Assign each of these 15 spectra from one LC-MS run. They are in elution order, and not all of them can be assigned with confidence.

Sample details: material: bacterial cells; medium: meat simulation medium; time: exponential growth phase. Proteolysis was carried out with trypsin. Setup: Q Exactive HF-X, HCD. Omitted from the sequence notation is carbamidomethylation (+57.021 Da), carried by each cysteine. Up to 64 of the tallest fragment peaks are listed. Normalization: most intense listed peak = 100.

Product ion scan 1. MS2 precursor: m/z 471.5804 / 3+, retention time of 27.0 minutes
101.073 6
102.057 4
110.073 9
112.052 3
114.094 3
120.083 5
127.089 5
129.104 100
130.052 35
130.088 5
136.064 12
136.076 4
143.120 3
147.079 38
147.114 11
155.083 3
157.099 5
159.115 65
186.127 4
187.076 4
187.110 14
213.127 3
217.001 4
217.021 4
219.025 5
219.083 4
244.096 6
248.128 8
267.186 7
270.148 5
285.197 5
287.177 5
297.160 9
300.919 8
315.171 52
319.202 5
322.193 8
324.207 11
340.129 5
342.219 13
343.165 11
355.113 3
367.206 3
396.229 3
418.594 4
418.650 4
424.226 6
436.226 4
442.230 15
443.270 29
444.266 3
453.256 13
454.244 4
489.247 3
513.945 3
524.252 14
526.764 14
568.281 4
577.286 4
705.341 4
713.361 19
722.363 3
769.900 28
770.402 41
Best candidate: LAHSDPTKSDITQ
Probability: 90%
PTMs: none
Precursor error: +17.7 ppm
Measured neutral mass: 1411.719 Da
Ions assigned:
imm(Q): 101.073
imm(H): 110.073
y_1-NH3: 130.052
y_1: 147.079
y_2: 248.128
b_3: 322.193
b_5: 524.252
b_10++: 526.764
b_7: 722.363

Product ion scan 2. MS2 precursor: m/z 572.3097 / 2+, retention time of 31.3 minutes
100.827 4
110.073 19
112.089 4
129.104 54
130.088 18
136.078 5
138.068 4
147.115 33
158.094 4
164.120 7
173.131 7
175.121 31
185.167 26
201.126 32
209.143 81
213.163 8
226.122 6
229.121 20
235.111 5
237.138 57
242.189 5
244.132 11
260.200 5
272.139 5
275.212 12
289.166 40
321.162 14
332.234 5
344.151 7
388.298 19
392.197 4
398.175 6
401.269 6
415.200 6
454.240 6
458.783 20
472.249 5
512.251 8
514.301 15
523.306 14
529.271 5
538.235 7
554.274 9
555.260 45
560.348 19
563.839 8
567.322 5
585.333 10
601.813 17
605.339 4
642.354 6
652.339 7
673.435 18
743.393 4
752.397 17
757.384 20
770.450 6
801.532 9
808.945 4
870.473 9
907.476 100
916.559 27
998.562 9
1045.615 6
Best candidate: HVPASLNSYR
Probability: 90%
PTMs: none
Precursor error: +18.9 ppm
Measured neutral mass: 1142.605 Da
Ions assigned:
imm(H): 110.073
imm(R-NH3): 112.089
imm(Y): 136.078
y_1-NH3: 158.094
y_1: 175.121
a_2: 209.143
b_2: 237.138
y_2-NH3: 321.162
y_8++: 454.240
b_6: 605.339
y_5: 652.339
y_8: 907.476

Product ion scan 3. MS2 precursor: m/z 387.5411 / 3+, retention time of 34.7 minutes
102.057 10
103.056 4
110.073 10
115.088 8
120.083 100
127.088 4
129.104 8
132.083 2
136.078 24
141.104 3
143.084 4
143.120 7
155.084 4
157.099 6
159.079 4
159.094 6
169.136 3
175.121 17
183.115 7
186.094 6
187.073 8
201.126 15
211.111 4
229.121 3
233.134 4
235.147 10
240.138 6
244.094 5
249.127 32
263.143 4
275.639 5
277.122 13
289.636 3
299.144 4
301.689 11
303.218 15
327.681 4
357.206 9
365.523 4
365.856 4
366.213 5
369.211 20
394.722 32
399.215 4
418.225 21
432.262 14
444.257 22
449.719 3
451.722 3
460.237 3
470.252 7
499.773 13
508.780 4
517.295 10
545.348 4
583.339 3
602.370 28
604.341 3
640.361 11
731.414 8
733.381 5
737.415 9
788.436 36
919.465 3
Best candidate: AAVWEDVKDK
Probability: 90%
PTMs: none
Precursor error: +12.2 ppm
Measured neutral mass: 1159.601 Da
Ions assigned:
imm(E): 102.057
a_2: 115.088
y_1-H2O: 129.104
b_2: 143.084
imm(W): 159.094
y_7-NH3++: 451.722
y_7++: 460.237
y_5: 604.341
y_6: 733.381
y_7: 919.465
Probable second peptide in the scan: VYYPGLASHR (3+), giving y_1 175.121, b_2 263.143, y_3 399.215, y_4 470.252, y_5 583.339, y_6 640.361, y_7 737.415

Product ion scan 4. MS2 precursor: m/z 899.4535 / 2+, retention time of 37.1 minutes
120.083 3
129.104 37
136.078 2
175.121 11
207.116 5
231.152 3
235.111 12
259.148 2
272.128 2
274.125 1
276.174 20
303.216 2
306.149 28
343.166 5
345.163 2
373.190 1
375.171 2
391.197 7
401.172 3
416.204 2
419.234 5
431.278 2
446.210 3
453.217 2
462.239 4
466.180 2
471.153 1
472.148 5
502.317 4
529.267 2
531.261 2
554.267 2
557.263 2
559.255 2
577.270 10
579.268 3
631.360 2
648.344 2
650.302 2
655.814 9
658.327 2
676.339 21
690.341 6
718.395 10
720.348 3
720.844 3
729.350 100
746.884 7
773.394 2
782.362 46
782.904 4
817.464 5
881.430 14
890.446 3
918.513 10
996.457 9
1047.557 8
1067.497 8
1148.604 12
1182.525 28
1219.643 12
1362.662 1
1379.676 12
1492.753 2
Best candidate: AYALCATETVSEAQKR
Probability: 99%
PTMs: only the fixed ones
Precursor error: +11.0 ppm
Measured neutral mass: 1796.892 Da
Ions assigned:
imm(Y): 136.078
y_1: 175.121
a_2: 207.116
b_2: 235.111
y_2: 303.216
b_3: 306.149
internal ALC: 345.163
internal ALCA: 416.204
b_4: 419.234
y_3: 431.278
internal LCAT: 446.210
y_4: 502.317
b_5: 579.268
y_5: 631.360
b_6: 650.302
y_12++: 690.341
y_6: 718.395
y_13++: 746.884
y_14-H2O++: 773.394
y_7: 817.464
precursor-H2O++: 890.446
y_8: 918.513
y_9: 1047.557
y_10: 1148.604
y_11: 1219.643
y_12: 1379.676
y_13: 1492.753

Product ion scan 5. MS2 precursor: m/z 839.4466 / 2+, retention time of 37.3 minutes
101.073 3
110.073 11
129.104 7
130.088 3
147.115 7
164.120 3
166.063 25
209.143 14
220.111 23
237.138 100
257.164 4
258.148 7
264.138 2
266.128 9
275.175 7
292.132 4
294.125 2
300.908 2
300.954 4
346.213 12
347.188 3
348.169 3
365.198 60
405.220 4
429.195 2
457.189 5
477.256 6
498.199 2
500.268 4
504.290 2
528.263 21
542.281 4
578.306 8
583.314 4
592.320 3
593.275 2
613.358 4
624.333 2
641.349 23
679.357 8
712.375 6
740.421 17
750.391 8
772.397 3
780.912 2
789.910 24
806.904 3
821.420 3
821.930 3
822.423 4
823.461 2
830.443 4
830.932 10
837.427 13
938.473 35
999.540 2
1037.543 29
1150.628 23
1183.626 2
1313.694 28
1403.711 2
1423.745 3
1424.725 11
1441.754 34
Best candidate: VHQYLVTSATTMAQK
Probability: 99%
PTMs: none
Precursor error: +13.7 ppm
Measured neutral mass: 1676.879 Da
Ions assigned:
imm(Q): 101.073
imm(H): 110.073
y_1-H2O: 129.104
y_1-NH3: 130.088
y_1: 147.115
a_2: 209.143
b_2: 237.138
y_2-H2O: 257.164
y_2-NH3: 258.148
internal QY-CO: 264.138
internal HQ: 266.128
y_2: 275.175
internal QY: 292.132
y_3: 346.213
b_3-H2O: 347.188
b_3-NH3: 348.169
b_3: 365.198
internal QYL: 405.220
internal HQY: 429.195
y_4: 477.256
b_9++: 500.268
internal QYLV: 504.290
b_4: 528.263
b_10-NH3++: 542.281
y_5: 578.306
b_11-H2O++: 592.320
b_5: 641.349
y_6: 679.357
y_13-H2O++: 712.375
b_6: 740.421
y_7: 750.391
y_14-H2O++: 780.912
y_14++: 789.910
b_7-H2O: 823.461
precursor-H2O++: 830.443
precursor-NH3++: 830.932
y_8: 837.427
y_9: 938.473
b_9: 999.540
y_10: 1037.543
y_11: 1150.628
b_11-H2O: 1183.626
y_12: 1313.694
b_13: 1403.711
y_13-H2O: 1423.745
y_13-NH3: 1424.725
y_13: 1441.754

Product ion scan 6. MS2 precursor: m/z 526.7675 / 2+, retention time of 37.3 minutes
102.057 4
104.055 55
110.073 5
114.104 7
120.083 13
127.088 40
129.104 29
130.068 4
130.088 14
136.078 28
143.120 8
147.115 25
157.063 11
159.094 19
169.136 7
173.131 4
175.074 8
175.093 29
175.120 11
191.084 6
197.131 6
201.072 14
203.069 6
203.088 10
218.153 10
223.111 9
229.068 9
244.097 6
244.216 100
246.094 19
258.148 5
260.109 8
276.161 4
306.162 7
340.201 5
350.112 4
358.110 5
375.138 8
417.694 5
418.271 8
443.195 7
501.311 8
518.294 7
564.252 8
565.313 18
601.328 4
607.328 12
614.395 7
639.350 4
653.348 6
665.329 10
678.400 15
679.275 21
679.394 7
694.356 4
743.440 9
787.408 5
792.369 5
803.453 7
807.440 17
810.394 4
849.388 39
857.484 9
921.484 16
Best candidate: MNEIM(ox)SLAK
Probability: 99%
PTMs: oxidation on M5
Precursor error: +15.4 ppm
Measured neutral mass: 1051.520 Da
Ions assigned:
imm(E): 102.057
imm(M): 104.055
y_1-H2O: 129.104
y_1-NH3: 130.088
y_1: 147.115
y_2: 218.153
b_2-NH3: 229.068
b_2: 246.094
b_3-NH3: 358.110
b_3: 375.138
y_4: 418.271
y_5-CH4SO: 501.311
y_5: 565.313
y_6-CH4SO: 614.395
y_6: 678.400
y_7-CH4SO: 743.440
y_7: 807.440
y_8-CH4SO: 857.484
y_8: 921.484
Probable second peptide in the scan: AMGIDEEMR (2+), giving y_1 175.120, b_2 203.088, b_3 260.109, y_2 306.162, y_4 564.252, y_6 792.369, y_7 849.388

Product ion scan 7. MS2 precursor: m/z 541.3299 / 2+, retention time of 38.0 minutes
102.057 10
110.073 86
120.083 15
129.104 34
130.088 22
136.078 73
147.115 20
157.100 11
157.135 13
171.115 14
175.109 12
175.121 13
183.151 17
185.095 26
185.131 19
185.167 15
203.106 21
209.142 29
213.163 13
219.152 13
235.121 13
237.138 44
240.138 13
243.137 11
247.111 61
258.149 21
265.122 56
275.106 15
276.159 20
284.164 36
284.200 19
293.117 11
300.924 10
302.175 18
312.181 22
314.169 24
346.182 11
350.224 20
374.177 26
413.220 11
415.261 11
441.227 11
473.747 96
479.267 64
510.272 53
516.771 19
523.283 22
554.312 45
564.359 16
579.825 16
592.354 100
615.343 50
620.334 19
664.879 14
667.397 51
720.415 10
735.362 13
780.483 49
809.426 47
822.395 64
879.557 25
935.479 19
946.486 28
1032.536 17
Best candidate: TTVLIIEHR
Probability: 99%
PTMs: none
Precursor error: +14.9 ppm
Measured neutral mass: 1080.645 Da
Ions assigned:
imm(E): 102.057
imm(H): 110.073
a_2: 175.109
y_1: 175.121
b_2-H2O: 185.095
b_2: 203.106
b_3-H2O: 284.164
b_3: 302.175
y_2: 312.181
b_4: 415.261
y_3: 441.227
y_4: 554.312
y_5: 667.397
y_6: 780.483
y_7: 879.557
Probable second peptide in the scan: HVIEIPLSDSEKEK (3+), giving y_1 147.115, b_2 237.138, y_2 276.159, b_3 350.224, b_4 479.267, b_5 592.354, y_5 620.334, y_6 735.362, y_7 822.395, y_8 935.479, y_9 1032.536

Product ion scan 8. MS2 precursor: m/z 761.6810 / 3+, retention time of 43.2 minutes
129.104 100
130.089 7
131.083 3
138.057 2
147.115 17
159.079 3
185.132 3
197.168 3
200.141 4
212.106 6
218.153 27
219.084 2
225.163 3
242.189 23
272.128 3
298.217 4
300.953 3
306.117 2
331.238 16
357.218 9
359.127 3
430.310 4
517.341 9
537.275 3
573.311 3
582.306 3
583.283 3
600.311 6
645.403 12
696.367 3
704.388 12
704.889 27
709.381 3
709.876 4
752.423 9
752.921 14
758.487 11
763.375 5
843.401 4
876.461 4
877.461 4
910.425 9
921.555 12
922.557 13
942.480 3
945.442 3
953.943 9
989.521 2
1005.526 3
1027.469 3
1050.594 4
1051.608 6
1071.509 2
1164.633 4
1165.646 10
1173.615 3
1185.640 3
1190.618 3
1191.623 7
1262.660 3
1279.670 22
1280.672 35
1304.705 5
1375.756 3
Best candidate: ASAM(ox)SPYMNDKEVFDEYAAK
Probability: 90%
PTMs: oxidation on M4
Precursor error: +14.9 ppm
Measured neutral mass: 2282.021 Da
Ions assigned:
y_1-H2O: 129.104
y_1-NH3: 130.089
a_2: 131.083
y_1: 147.115
b_2: 159.079
y_2-H2O: 200.141
b_3-H2O: 212.106
y_2: 218.153
y_10++: 600.311
y_7: 843.401
y_15++: 910.425
y_16++: 953.943
y_17++: 1027.469
y_9: 1071.509
Probable second peptide in the scan: LKDNEYIQSVLAK (2+), giving b_2 242.189, y_3 331.238, b_3 357.218, y_4 430.310, y_5 517.341, y_6 645.403, y_7 758.487, b_6 763.375, b_7 876.461, y_8 921.555, y_9 1050.594, b_10 1190.618, y_11 1279.670

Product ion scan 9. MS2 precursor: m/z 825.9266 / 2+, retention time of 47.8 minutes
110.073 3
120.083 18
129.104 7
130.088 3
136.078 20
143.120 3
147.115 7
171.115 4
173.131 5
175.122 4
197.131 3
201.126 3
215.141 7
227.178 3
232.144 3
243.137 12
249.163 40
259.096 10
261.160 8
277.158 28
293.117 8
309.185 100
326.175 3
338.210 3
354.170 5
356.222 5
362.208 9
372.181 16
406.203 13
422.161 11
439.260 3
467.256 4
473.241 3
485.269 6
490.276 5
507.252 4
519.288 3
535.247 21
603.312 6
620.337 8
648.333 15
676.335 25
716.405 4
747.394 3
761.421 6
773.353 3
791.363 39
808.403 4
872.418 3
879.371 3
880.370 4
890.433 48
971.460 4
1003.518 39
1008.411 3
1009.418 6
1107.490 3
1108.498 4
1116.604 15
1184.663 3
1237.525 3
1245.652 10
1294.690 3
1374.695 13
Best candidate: LYEELLVDGEQTNK
Probability: 99%
PTMs: none
Precursor error: +14.4 ppm
Measured neutral mass: 1649.839 Da
Ions assigned:
y_1-H2O: 129.104
y_1-NH3: 130.088
imm(Y): 136.078
y_1: 147.115
internal EL-CO: 215.141
internal LL: 227.178
internal EL: 243.137
a_2: 249.163
internal EE: 259.096
y_2: 261.160
b_2: 277.158
internal YE: 293.117
internal ELL-H2O: 338.210
internal EEL-H2O: 354.170
internal ELL: 356.222
y_3: 362.208
internal EEL: 372.181
b_3: 406.203
internal YEE: 422.161
y_4-NH3: 473.241
internal EELL: 485.269
a_4: 507.252
b_4: 535.247
a_5: 620.337
b_5: 648.333
y_6: 676.335
b_6: 761.421
y_7-H2O: 773.353
y_7: 791.363
y_8-H2O: 872.418
y_8: 890.433
y_9: 1003.518
y_10: 1116.604
y_11: 1245.652
y_12: 1374.695

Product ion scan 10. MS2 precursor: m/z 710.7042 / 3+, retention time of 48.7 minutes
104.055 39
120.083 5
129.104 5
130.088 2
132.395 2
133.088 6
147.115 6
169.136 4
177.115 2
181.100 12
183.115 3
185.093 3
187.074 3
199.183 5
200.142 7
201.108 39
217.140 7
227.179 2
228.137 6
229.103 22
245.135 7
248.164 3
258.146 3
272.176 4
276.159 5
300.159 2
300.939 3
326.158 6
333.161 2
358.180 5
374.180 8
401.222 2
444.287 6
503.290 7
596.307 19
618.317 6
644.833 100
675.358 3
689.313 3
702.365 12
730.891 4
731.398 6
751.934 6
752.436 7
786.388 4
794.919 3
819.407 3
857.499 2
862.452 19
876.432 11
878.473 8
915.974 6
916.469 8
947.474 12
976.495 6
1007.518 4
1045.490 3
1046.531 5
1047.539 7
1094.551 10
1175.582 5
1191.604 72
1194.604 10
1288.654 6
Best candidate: DAINQQTDAEGLRELVETK
Probability: 90%
PTMs: none
Precursor error: +14.4 ppm
Measured neutral mass: 2129.091 Da
Ions assigned:
y_1-H2O: 129.104
y_1-NH3: 130.088
y_1: 147.115
b_2: 187.074
y_2: 248.164
b_3: 300.159
y_13++: 730.891
y_13++ isotope: 731.398
y_14++: 794.919
b_15-NH3++: 819.407
y_16++: 915.974
y_16++ isotope: 916.469
Probable second peptide in the scan: LMEVAGGFVDEPR (2+), giving b_2 245.135, y_2 272.176, b_3 374.180, y_3 401.222, y_8 876.432, y_9 947.474, y_10 1046.531, y_11 1175.582

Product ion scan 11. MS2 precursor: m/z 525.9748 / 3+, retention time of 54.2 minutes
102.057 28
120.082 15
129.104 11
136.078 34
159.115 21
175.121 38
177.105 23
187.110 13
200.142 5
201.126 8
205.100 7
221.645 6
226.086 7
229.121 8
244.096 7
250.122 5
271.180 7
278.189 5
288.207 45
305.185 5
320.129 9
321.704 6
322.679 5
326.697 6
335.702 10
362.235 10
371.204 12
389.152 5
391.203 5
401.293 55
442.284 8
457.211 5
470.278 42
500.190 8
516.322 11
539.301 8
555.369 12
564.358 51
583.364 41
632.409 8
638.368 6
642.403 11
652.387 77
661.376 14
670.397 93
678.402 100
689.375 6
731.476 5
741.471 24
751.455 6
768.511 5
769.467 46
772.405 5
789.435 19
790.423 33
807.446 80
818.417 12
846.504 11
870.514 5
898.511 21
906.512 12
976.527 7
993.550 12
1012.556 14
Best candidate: VRDVLSVENYLLR
Probability: 99%
PTMs: none
Precursor error: +15.5 ppm
Measured neutral mass: 1574.903 Da
Ions assigned:
imm(E): 102.057
b_2-NH3++: 120.082
imm(Y): 136.078
internal SV-CO: 159.115
y_1: 175.121
b_3-H2O++: 177.105
internal SV: 187.110
internal LS: 201.126
internal EN-H2O: 226.086
internal VE: 229.121
internal EN: 244.096
y_2-NH3: 271.180
y_2: 288.207
b_6-H2O++: 326.697
b_6++: 335.702
internal NYL: 391.203
y_3: 401.293
a_4: 442.284
b_4: 470.278
a_5: 555.369
y_4: 564.358
b_5: 583.364
a_6: 642.403
b_6-H2O: 652.387
y_5-NH3: 661.376
b_6: 670.397
y_5: 678.402
a_7: 741.471
b_7-H2O: 751.455
b_7: 769.467
y_6-H2O: 789.435
y_6-NH3: 790.423
y_6: 807.446
a_8: 870.514
b_8: 898.511
y_7: 906.512
y_8-NH3: 976.527
y_8: 993.550
b_9: 1012.556

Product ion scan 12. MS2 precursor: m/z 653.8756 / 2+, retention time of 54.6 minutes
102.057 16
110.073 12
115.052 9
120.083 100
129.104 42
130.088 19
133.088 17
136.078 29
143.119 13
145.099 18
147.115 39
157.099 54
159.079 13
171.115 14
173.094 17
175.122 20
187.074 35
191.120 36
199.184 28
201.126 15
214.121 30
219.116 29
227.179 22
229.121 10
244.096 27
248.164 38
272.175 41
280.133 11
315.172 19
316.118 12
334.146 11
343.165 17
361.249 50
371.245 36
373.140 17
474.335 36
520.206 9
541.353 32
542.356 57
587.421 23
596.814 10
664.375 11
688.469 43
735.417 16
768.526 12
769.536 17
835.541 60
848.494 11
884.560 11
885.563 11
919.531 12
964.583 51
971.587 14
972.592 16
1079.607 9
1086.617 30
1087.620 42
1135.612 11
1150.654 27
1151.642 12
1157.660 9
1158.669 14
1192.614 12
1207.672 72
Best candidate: VGGEEFTIILTK
Probability: 99%
PTMs: none
Precursor error: +14.2 ppm
Measured neutral mass: 1305.737 Da
Ions assigned:
imm(E): 102.057
internal GG: 115.052
imm(F): 120.083
a_2: 129.104
y_1-NH3: 130.088
y_1: 147.115
b_2: 157.099
internal GE-CO: 159.079
internal GE: 187.074
internal II-CO: 199.184
b_3: 214.121
internal II: 227.179
internal GGE: 244.096
y_2: 248.164
a_4: 315.172
internal GEE: 316.118
b_4: 343.165
y_3: 361.249
internal GGEE: 373.140
y_4: 474.335
y_5: 587.421
y_6: 688.469
y_7: 835.541
y_8: 964.583
y_10: 1150.654
y_11: 1207.672

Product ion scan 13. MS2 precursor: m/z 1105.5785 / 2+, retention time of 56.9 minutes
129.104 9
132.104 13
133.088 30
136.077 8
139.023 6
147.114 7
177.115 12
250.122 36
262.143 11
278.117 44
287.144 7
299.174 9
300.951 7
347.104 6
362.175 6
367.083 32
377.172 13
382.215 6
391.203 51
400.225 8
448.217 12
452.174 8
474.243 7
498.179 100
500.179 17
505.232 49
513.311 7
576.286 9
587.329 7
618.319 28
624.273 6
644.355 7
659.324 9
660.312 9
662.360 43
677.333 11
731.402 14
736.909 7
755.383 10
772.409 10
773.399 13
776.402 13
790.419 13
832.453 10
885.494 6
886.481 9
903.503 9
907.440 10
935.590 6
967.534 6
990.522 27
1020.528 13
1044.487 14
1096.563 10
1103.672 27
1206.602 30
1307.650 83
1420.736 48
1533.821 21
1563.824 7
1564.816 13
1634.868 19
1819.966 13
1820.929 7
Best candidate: NYLGQTLITTDGTTLLGADDK
Probability: 65%
Could also be: NYIGQTLITTDGTTLLGADDK (prob. 30%)
Measured neutral mass: 2209.142 Da
Ions assigned (best match):
y_1-H2O: 129.104
imm(Y): 136.077
y_1: 147.114
a_2: 250.122
y_2: 262.143
b_2: 278.117
internal LGQ: 299.174
y_3: 377.172
b_3: 391.203
internal LGQT: 400.225
y_5: 505.232
b_5: 576.286
y_6: 618.319
b_6-H2O: 659.324
b_6-NH3: 660.312
b_6: 677.333
y_7: 731.402
b_7-H2O: 772.409
b_7-NH3: 773.399
b_7: 790.419
y_8: 832.453
b_8-H2O: 885.494
b_8-NH3: 886.481
b_8: 903.503
y_10: 990.522
precursor-H2O++: 1096.563
y_12: 1206.602
y_13: 1307.650
y_14: 1420.736
y_15: 1533.821
y_16: 1634.868
y_18: 1819.966

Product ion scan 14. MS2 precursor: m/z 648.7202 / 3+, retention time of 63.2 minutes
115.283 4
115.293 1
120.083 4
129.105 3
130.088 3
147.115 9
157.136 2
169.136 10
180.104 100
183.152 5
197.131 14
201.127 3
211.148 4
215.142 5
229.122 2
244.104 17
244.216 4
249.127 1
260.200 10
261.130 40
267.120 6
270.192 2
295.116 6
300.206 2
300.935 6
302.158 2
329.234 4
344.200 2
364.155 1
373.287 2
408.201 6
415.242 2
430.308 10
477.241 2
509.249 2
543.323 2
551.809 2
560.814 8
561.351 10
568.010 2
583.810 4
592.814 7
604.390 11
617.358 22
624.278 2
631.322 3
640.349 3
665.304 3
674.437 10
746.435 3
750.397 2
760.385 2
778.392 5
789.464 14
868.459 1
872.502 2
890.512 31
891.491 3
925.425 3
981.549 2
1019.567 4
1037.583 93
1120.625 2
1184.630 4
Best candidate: EIPIVGILQLTSHPALDK
Probability: 90%
PTMs: none
Precursor error: +15.2 ppm
Measured neutral mass: 1943.139 Da
Ions assigned:
y_1-H2O: 129.105
y_1-NH3: 130.088
y_1: 147.115
a_2: 215.142
y_5: 543.323
y_16+++: 568.010
y_14++: 746.435
y_7-NH3: 750.397
y_8: 868.459
b_17-H2O++: 890.512
y_9: 981.549

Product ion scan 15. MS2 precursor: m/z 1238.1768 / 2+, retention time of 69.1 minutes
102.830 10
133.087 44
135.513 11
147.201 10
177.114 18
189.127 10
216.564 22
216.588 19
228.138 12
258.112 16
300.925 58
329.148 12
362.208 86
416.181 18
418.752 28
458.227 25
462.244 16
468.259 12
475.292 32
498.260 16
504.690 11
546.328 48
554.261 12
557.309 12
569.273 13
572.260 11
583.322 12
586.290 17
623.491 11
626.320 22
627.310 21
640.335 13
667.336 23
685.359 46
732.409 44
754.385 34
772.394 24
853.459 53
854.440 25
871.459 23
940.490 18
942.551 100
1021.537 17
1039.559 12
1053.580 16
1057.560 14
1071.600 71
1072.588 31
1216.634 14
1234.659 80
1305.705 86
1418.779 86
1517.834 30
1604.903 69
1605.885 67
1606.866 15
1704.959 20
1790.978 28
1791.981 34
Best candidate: GLSAEQVSVSVLAYEPIWAIGTGK
Probability: 99%
PTMs: none
Precursor error: +13.5 ppm
Measured neutral mass: 2474.339 Da
Ions assigned:
internal QV: 228.138
internal EQ: 258.112
internal AEQ: 329.148
y_4: 362.208
internal SAEQ: 416.181
b_5: 458.227
y_5: 475.292
y_6: 546.328
b_6: 586.290
b_7: 685.359
y_7: 732.409
b_8-H2O: 754.385
b_8: 772.394
b_9-H2O: 853.459
b_9-NH3: 854.440
b_9: 871.459
b_10-H2O: 940.490
y_9: 942.551
b_11-H2O: 1039.559
y_10-H2O: 1053.580
b_11: 1057.560
y_10: 1071.600
y_11-H2O: 1216.634
y_11: 1234.659
y_12: 1305.705
y_13: 1418.779
y_14: 1517.834
y_15: 1604.903
y_17: 1790.978
y_17 isotope: 1791.981